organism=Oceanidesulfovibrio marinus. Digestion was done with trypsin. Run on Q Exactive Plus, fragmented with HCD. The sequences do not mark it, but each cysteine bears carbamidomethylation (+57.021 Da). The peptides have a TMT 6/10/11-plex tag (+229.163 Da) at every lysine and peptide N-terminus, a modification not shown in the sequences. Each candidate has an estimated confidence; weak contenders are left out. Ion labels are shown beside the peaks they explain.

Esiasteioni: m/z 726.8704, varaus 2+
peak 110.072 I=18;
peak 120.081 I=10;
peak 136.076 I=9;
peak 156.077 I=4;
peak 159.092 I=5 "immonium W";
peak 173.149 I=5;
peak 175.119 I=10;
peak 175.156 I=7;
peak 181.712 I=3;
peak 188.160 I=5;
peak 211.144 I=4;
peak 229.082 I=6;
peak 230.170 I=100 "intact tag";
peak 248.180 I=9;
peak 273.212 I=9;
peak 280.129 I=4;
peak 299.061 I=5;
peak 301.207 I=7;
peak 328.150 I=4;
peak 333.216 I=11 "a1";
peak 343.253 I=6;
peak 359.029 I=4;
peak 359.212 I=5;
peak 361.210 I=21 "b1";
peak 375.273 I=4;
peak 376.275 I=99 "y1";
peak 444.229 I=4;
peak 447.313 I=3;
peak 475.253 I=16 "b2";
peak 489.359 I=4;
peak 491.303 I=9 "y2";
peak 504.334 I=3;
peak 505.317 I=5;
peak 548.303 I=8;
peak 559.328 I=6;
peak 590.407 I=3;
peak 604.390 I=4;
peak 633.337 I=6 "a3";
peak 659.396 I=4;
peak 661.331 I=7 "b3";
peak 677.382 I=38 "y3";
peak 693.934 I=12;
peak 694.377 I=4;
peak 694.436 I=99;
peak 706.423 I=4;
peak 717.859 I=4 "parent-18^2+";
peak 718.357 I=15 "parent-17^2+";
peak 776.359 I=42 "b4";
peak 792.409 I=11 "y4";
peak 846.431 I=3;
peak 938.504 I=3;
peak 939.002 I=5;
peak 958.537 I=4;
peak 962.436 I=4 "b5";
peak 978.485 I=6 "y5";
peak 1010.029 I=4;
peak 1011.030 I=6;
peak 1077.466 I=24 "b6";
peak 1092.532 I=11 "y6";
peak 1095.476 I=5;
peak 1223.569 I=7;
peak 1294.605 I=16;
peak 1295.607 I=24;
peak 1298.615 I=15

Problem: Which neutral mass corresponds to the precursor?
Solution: The value is 1451.726 Da, the product of (m/z − 1.00728) and 2.

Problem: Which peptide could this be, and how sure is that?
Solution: MNWDWDK (99%)

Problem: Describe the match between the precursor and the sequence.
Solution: The m/z calculates to 726.8709, so the error is -0.7 ppm.

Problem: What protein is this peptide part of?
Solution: Protein HflK (hflK, A0A6P1ZMT4), residues 1 to 7.